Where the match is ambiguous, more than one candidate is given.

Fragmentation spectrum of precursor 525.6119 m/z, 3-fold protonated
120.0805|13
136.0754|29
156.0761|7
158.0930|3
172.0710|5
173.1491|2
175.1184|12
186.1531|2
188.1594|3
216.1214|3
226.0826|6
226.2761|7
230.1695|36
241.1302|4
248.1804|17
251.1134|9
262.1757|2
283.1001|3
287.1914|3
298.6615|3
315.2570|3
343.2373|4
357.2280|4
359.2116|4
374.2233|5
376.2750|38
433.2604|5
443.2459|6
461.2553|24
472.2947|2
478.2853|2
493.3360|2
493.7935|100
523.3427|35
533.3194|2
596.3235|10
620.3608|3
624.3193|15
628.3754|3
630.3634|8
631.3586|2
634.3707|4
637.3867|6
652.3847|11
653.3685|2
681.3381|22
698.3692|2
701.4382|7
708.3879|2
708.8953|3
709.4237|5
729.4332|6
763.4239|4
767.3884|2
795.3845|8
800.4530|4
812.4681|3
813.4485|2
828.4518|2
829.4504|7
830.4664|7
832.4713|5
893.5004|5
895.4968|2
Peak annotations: y1 376.2750, y2 523.3427, y2(2+) 262.1757, y3 652.3847, b1 287.1914, b2 374.2233, b3 461.2553, b4 624.3193, b5 681.3381, b6 795.3845, y3-H2O 634.3707, y4-NH3 763.4239, b3-H2O 443.2459, a3 433.2604, a4 596.3235, a6 767.3884, imm. F 120.0805, imm. Y 136.0754, whole tag 230.1695
Sequences that fit:
1. [TMT6plex]-GSSYGNQEFK[TMT6plex] | confident
Calculated mass: 1573.8142 Da
Precursor error: -0.2 ppm
Share of listed intensity explained: 48%
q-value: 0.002
Source protein: 1-acyl-sn-glycerol-3-phosphate acyltransferase gamma (AGPAT3, Q9NRZ7)
Precursor neutral mass: 1573.814 Da
Stretches of unproven order: none

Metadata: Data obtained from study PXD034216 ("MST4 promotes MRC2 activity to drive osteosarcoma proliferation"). The sample is from Homo sapiens. The sample: strain: SaOS-2; material: osteosarcoma cells; tmt mix: MST4 overexpression and empty vector control, three replicates each. Protease used: trypsin. Instrument = Orbitrap Fusion; fragmentation = HCD.